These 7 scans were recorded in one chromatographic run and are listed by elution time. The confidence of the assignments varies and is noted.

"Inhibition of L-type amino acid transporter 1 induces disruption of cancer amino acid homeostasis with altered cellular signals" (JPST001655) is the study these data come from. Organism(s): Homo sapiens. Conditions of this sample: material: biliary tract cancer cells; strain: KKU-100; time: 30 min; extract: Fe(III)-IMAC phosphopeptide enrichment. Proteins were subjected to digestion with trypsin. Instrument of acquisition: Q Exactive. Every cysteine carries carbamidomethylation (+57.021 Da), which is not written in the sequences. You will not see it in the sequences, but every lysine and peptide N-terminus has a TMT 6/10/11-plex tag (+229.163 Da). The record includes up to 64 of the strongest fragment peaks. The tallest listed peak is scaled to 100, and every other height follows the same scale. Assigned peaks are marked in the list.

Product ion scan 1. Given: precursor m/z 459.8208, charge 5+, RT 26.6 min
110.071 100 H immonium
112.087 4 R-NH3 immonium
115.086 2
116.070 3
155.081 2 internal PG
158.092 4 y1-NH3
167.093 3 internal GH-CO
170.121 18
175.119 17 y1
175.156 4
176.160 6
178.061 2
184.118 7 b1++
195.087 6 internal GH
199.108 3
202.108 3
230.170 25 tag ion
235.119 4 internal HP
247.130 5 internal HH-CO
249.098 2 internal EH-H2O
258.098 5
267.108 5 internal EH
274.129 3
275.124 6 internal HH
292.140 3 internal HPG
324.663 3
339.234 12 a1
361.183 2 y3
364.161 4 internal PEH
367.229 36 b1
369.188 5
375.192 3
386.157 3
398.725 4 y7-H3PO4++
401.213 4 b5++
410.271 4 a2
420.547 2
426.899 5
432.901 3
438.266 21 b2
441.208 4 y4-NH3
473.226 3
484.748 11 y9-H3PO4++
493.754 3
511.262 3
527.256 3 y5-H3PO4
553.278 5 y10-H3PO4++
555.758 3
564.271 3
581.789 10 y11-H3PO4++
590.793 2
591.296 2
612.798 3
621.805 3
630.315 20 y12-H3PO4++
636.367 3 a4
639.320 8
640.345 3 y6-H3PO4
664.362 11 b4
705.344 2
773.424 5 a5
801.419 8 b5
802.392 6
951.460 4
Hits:
1. HAPEHHPGHGDRLS(+79.97)PGER	99%
Mods: phosphorylation on S14
Residues whose order the peaks leave open: P3-E4, H6-P15, G16-E17

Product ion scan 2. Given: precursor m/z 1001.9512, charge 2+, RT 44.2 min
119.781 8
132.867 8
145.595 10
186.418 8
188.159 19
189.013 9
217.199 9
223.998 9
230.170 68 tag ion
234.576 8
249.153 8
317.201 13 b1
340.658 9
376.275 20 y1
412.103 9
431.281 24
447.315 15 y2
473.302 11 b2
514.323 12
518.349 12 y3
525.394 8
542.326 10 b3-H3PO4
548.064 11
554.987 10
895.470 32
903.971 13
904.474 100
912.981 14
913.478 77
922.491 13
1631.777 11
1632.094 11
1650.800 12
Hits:
1. SRS(+79.97)ES(+79.97)ETSTMAAK	25%
2. SRS(+79.97)ESETS(+79.97)TMAAK	15%
3. SRS(+79.97)ESET(+79.97)STMAAK	10%
4. SRS(+79.97)ESETST(+79.97)MAAK	10%

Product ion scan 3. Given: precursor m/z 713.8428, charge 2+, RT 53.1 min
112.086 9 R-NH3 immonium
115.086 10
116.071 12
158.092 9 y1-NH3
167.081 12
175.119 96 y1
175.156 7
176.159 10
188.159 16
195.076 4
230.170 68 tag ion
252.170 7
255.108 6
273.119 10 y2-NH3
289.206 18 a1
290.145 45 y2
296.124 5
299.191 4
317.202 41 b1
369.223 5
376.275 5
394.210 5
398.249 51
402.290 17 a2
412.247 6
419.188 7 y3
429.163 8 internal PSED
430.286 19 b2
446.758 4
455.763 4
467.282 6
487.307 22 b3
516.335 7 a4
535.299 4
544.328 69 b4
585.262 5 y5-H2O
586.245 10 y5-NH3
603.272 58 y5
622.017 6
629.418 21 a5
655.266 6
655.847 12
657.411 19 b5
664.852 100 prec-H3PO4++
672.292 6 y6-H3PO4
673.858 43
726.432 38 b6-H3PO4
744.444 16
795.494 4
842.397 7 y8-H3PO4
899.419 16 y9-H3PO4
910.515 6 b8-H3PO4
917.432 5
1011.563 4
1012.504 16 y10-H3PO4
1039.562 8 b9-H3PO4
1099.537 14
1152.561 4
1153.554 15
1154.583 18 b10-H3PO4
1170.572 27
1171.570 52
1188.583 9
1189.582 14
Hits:
1. SLGGIS(+79.97)PSEDR	98%
Mods: phosphorylation on S6
Residues whose order the peaks leave open: P7-S8

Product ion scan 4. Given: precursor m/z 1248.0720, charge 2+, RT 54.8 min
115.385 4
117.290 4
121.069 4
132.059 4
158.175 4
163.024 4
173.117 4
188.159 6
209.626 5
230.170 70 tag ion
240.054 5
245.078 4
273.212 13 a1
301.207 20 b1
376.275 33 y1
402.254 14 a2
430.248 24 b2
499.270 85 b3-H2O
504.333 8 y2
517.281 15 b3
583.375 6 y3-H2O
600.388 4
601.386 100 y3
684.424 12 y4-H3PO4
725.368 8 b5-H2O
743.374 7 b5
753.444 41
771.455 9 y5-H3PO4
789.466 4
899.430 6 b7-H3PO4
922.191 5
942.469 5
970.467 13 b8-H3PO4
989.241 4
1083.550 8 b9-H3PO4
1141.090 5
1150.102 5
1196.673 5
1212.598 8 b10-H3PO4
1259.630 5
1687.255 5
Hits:
1. AESPES(+79.97)SAIESTQST(+79.97)PQK	35%
2. AESPESS(+79.97)AIESTQST(+79.97)PQK	30%
3. AESPES(+79.97)SAIES(+79.97)TQSTPQK	5%
4. AESPESS(+79.97)AIES(+79.97)TQSTPQK	5%

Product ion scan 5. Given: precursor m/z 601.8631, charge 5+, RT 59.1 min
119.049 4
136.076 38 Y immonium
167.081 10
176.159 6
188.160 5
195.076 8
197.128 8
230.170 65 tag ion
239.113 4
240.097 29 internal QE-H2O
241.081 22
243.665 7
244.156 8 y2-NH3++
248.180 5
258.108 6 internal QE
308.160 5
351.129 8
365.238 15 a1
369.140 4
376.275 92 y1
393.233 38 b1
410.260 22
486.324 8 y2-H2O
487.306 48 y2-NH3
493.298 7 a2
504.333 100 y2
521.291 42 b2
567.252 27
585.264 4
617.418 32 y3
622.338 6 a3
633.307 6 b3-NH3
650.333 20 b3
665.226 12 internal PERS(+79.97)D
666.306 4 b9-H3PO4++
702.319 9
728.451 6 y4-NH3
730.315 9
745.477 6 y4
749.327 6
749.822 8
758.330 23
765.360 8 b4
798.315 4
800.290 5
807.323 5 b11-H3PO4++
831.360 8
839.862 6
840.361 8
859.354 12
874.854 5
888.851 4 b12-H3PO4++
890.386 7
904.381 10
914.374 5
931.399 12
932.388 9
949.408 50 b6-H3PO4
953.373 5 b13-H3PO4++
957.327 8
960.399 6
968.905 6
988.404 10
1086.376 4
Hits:
1. YQEDS(+79.97)DPERS(+79.97)DYEEQQLQK	80%
2. YQEDS(+79.97)DPERSDY(+79.97)EEQQLQK	15%

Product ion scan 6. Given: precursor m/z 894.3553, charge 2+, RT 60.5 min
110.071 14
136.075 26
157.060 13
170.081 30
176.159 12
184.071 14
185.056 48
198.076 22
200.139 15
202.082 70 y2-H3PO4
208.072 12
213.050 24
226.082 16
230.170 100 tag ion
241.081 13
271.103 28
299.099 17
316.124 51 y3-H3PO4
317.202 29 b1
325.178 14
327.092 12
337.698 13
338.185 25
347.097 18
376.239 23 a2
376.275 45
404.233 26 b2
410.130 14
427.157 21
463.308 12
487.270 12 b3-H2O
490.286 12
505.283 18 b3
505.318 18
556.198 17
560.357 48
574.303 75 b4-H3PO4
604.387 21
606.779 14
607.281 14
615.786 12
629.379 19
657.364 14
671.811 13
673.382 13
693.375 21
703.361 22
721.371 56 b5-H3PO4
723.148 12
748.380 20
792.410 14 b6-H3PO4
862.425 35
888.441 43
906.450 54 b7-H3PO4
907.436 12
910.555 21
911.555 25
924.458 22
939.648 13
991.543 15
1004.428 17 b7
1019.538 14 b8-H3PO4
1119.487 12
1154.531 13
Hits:
1. SSTS(+79.97)FANIQENS(+79.97)N	95%
Mods: phosphorylation on S4 and phosphorylation on S12
Residues whose order the peaks leave open: S4-N7, I8-N13

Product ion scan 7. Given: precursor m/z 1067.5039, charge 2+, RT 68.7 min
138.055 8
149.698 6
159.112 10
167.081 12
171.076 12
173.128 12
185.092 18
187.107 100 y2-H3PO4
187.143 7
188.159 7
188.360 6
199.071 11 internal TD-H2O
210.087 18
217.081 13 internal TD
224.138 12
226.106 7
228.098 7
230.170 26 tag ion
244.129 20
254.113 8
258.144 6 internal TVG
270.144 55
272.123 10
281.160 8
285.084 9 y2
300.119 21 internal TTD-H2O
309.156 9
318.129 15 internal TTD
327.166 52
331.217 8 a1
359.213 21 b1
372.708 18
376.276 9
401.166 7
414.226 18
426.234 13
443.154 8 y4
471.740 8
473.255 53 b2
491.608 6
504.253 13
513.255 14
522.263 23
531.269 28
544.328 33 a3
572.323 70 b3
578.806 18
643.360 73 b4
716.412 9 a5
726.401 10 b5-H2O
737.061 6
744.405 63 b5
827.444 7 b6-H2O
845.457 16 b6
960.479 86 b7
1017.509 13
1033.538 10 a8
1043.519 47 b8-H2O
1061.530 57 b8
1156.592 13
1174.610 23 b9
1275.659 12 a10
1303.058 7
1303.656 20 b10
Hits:
1. ENVATTDTLESTTVGTS(+79.97)V	85%
Mods: phosphorylation on S17
Residues whose order the peaks leave open: S11-V14, G15-T16, S17-V18